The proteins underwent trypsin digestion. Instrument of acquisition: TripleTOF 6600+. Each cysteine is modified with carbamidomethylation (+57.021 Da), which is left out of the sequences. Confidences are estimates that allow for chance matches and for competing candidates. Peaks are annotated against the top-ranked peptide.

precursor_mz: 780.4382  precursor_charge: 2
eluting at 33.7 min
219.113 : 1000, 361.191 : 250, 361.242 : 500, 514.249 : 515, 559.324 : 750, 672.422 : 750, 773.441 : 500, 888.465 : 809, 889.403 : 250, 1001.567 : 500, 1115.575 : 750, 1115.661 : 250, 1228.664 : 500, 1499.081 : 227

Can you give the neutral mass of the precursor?
Subtract 1.00728 from the m/z and multiply the result by 2: 1558.862 Da.

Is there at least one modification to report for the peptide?
No modification to report.

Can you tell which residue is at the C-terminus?
K = lysine.

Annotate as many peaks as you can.
- 361.242: y3
- 773.441: y7
- 888.465: y8
- 1001.567: y9
- 1115.575: y10
- 1228.664: y11
- 219.113: b2
- 559.324: b5
- 514.249: internal-PDSIT

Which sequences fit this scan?
1) FAILNIDPDSITIK	secure, 99%

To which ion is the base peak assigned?
Assignment for m/z 219.113: b2, i.e. the first 2 residues (FA), charge 1+.